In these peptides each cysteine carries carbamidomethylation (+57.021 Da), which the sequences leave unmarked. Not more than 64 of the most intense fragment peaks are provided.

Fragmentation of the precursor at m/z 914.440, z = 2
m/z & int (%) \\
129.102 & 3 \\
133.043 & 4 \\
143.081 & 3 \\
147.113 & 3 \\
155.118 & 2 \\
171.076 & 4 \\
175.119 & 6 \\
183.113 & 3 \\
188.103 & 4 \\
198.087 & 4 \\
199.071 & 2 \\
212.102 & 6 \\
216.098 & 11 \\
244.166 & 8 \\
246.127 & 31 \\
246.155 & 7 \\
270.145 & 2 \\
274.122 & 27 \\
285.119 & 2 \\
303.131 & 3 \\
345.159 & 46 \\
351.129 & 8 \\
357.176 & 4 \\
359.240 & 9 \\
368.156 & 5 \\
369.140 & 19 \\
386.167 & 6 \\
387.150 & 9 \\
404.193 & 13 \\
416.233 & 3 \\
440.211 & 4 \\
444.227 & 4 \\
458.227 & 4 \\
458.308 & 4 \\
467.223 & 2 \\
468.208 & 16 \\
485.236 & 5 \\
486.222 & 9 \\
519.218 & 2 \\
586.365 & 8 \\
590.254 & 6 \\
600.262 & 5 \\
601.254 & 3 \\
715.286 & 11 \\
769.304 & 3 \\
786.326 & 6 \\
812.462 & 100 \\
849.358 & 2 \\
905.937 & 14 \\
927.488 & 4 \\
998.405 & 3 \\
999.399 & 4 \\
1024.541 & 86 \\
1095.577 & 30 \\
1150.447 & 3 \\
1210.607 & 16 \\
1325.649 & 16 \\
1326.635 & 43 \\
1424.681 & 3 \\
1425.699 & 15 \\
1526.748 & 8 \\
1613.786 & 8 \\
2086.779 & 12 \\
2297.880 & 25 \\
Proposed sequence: QSSTVDDAPDPEQVLAR (almost certain)
Molecular formula: C75H122N22O31; Theoretical neutral mass: 1826.8646 Da; Bonds covered: 12 of 16; Protein's organism: Sordaria macrospora; Precursor neutral mass: 1826.865 Da; Residues the ladder does not order: Q1-S2, T4-D6, P11-E12
Peak identities: 175.119 y1 | 188.103 a2 | 198.087 b2-H2O | 199.071 b2-NH3 | 216.098 b2 | 246.155 y2 | 285.119 b3-H2O | 303.131 b3 | 357.176 int(EQV) | 359.240 y3 | 386.167 b4-H2O | 387.150 b4-NH3 | 458.308 y4 | 485.236 b5-H2O | 486.222 b5-NH3 | 586.365 y5 | 600.262 b6-H2O | 715.286 b7-H2O | 786.326 b8-H2O | 812.462 y7 | 927.488 y8 | 998.405 b10-H2O | 1024.541 y9 | 1095.577 y10 | 1210.607 y11

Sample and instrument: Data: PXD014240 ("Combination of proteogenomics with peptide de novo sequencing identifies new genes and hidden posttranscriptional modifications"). Species: Sordaria macrospora. Recorded for this sample: strain: R19027 (wild type); genotype: wild type; genome: PRJNA391581; material: mycelium; time: 7 days; medium: BMM liquid medium; method: trypsin digestion, pH 8. The protease here was trypsin.